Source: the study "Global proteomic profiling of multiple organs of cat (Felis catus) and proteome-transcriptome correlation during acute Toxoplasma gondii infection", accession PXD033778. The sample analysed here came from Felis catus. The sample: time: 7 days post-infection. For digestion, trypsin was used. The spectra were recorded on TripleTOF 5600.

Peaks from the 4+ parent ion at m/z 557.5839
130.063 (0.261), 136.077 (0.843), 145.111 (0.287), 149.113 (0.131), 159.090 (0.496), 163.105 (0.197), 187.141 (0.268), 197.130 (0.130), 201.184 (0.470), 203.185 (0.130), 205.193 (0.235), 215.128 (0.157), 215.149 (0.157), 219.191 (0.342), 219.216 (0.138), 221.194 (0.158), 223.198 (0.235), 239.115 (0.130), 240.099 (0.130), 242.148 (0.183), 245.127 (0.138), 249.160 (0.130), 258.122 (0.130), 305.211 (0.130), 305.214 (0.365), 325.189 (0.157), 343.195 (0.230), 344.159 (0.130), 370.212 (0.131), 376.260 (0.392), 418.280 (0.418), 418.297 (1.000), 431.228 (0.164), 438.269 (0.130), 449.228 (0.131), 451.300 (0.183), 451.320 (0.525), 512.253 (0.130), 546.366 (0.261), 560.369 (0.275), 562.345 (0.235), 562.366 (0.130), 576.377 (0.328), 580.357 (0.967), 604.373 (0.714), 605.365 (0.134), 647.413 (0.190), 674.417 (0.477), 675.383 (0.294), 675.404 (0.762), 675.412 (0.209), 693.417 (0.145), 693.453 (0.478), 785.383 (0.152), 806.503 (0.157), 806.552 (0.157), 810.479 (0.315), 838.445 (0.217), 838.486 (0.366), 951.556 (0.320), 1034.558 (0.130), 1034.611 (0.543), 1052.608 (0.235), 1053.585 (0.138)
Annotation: 451.320 y1+, 580.357 y2+, 693.453 y3+, 418.297 b1+, 604.373 b2+, 675.412 b3+, 838.486 b4+, 951.556 b5+, 1052.608 b6+, 562.345 y2-H2O+, 1034.611 b6-H2O+, 576.377 a2+, 647.413 a3+, 810.479 a4+, 242.148 internal-IQ, 258.122 internal-WA, 325.189 internal-TIQ-H2O, 343.195 internal-TIQ, 136.077 immonium Y, 159.090 immonium W, 305.214 tag ion
First choice: [iTRAQ8plex]-LWAYLTIQQLLEK[iTRAQ8plex]
Confidence: 99%
Monoisotopic mass: 2226.3237 Da | Error: -7.7 ppm | Intensity explained: 49% | Organism: Felis catus